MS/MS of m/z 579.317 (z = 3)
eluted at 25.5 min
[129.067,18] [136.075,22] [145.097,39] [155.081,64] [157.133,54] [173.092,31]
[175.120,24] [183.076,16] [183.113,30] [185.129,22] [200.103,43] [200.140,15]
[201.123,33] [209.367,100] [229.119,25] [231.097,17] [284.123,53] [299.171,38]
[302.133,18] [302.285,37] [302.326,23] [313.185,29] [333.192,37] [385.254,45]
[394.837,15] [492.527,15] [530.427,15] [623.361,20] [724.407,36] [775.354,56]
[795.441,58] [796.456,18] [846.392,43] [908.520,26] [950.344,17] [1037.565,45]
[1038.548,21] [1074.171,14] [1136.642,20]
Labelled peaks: 175.120 y1 +R, 385.254 y3 +PI, 623.361 y5 +TH, 724.407 y6 +T, 795.441 y7 +A, 908.520 y8 +L, 1037.565 y9 +E, 1136.642 y10 +V, 173.092 b2 +AT, 302.133 b3 +E, 155.081 b2-18, 284.123 b3-18, 145.097 a2, 299.171 int(VAQ)
Possible peptides:
#1 ATEVAQVELATTHPIR (confidence 99%)
Mods: none | Formula: C75H126N22O25 | Calculated mass: 1734.9264 Da | Explained intensity: 41% | Bond coverage: 10 of 15 | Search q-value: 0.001 | Stretches of unproven order: A1-T2, V4-Q6, T12-H13, P14-I15

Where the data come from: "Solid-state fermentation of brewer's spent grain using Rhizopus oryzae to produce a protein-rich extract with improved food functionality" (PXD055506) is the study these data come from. The study's record names Hordeum vulgare and Rhizopus arrhizus. Recorded for this sample: treatment: solid-state fermentation with Rhizopus oryzae; material: brewer's spent grain. Protein digestion was performed with trypsin. Instrument: Q Exactive HF; fragmentation: HCD.